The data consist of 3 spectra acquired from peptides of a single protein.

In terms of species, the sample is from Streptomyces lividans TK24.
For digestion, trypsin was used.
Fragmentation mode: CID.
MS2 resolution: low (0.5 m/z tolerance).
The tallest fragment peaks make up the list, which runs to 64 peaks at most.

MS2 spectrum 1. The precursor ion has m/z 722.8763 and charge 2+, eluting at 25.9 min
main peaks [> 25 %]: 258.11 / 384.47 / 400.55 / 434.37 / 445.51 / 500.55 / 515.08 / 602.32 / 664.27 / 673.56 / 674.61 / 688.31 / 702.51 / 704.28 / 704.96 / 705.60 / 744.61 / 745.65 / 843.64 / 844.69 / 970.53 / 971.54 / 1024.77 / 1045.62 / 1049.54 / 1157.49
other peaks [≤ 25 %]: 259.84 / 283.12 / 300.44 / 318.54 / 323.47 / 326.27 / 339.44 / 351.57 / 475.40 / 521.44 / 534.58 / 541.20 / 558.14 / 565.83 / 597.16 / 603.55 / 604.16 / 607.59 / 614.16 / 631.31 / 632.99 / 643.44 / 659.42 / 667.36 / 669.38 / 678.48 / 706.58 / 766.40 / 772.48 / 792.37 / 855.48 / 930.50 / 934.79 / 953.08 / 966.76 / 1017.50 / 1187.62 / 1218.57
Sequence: AWAADSVAAAELAAK
Confidence: 99%
Competing matches: n/a
Fragment assignments:
b2	258.11
y4-H2O	384.47
b5	515.08
b6 or y6	602.32
y7	673.56
y8	744.61
b8	772.48
y9	843.64
y9 13C	844.69
y10	930.50
y11	1045.62
y13	1187.62

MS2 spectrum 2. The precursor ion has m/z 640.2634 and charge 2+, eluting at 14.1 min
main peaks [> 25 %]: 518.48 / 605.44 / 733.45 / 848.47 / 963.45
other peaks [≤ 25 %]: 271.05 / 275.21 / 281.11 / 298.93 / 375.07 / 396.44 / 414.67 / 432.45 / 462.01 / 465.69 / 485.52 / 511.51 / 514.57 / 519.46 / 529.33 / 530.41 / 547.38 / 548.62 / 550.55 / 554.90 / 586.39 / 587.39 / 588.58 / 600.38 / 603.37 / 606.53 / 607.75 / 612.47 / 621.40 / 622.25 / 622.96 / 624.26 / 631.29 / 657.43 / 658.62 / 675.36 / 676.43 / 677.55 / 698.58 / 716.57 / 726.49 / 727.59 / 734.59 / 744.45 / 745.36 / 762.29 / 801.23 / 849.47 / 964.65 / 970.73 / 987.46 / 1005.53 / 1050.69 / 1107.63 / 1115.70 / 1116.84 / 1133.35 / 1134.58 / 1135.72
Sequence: GDGSDDGASGWQK
Confidence: 99%
Competing matches: n/a
Fragment assignments:
y2	275.21
y4	518.48
y4 13C	519.46
b6-H2O	529.33
b6-H2O 13C	530.41
b6	547.38
y5	605.44
y5 13C	606.53
parent-H2O++	631.29
b8-H2O	657.43
b8-H2O 13C	658.62
b8	675.36
y6	676.43
y6 13C	677.55
y7	733.45
y7 13C	734.59
b9-H2O	744.45
b9-H2O 13C	745.36
b9	762.29
y8	848.47
y8 13C	849.47
y9	963.45
b11-H2O	987.46
b11	1005.53
y11	1107.63

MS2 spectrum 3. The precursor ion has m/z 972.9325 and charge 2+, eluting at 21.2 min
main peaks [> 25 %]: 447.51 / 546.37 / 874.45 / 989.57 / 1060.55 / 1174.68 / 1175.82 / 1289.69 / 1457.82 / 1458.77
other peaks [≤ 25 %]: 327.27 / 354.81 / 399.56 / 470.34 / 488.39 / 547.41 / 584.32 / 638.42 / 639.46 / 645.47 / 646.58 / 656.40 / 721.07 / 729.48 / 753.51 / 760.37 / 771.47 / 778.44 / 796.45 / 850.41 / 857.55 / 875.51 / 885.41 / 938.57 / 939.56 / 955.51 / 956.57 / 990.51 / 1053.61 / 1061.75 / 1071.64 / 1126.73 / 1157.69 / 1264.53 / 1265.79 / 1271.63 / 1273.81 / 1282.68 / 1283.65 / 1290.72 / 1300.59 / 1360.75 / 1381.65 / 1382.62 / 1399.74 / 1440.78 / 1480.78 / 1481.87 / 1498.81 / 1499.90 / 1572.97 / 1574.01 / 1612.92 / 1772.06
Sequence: ESGVDPADNADNDVVNSAR
Confidence: 99%
Competing matches: n/a
Fragment assignments:
y4	447.51
b5-H2O	470.34
b5	488.39
y5	546.37
y5 13C	547.41
b7-H2O	638.42
b7-H2O 13C	639.46
y6	645.47
y6 13C	646.58
b7	656.40
y14++	729.48
b8-H2O	753.51
y7	760.37
b8	771.47
y8	874.45
y8 13C	875.51
b9	885.41
b10-H2O	938.57
b10-H2O 13C	939.56
y9	989.57
y9 13C	990.51
b11-H2O	1053.61
y10	1060.55
b11	1071.64
y11	1174.68
y11 13C	1175.82
y12-H2O	1271.63
b13-H2O	1282.68
y12	1289.69
y12 13C	1290.72
b13	1300.59
y13	1360.75
b14-H2O	1381.65
b14	1399.74
y14-NH3	1440.78
y14	1457.82
y14 13C	1458.77
b15-H2O	1480.78
b15	1498.81
b15 13C	1499.90
y15	1572.97
y15 13C	1574.01
b16	1612.92

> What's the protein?
Secreted protein (SLIV_07145, A0ABM5QX61).

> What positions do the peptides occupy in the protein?
AWAADSVAAAELAAK (515-529), ESGVDPADNADNDVVNSAR (975-993), GDGSDDGASGWQK (994-1006).

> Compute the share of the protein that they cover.
47 of its 1156 residues (4%).